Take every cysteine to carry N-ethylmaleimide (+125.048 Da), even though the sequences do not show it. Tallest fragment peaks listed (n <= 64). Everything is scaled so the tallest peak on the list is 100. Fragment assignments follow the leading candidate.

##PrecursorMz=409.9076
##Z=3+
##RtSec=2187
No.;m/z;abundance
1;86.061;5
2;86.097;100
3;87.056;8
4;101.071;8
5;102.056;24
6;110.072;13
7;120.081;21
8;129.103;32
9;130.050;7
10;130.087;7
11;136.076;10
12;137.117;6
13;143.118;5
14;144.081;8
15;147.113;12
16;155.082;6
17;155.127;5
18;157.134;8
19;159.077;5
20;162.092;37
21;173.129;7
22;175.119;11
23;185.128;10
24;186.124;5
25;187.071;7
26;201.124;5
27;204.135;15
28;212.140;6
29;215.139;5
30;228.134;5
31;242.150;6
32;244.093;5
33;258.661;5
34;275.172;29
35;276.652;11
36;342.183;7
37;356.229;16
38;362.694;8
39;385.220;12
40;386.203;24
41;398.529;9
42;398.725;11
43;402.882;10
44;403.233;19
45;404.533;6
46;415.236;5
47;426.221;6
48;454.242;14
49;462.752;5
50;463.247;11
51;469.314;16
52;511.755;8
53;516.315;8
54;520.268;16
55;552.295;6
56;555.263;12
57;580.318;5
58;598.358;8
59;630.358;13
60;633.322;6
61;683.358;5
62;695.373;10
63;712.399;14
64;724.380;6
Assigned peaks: y1 at 147.113, y2 at 204.135, y3 at 275.172, y4 at 403.233, y5 at 516.315, y5²⁺ at 258.661, y6 at 630.358, b3 at 356.229, b4 at 469.314, b5 at 598.358, b6 at 712.399, y1-H2O at 129.103, y1-NH3 at 130.087, y2-H2O at 186.124, y4-H2O at 385.220, y4-NH3 at 386.203, b6-NH3 at 695.373, immonium L/I at 86.097, immonium N at 87.056, immonium Q at 101.071, immonium E at 102.056
Likeliest peptide: KVQLENIQAGK (0.99)
Modified residues: none
Calculated mass: 1226.6983 Da
Error: +2.2 ppm
Cleavages seen: 8 of 10
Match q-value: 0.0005
Protein: T-complex protein 1 subunit gamma (CCT3, P48605)
Residues: 22-32

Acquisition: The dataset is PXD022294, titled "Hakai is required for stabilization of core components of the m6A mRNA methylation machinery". The material is from Drosophila melanogaster. Conditions of this sample: strain: S2R+; material: cells; silac mix: Hakai knockdown (heavy) vs lacZ control knockdown (light), forward. Digestion: trypsin. Instrument: Q Exactive Plus, HCD.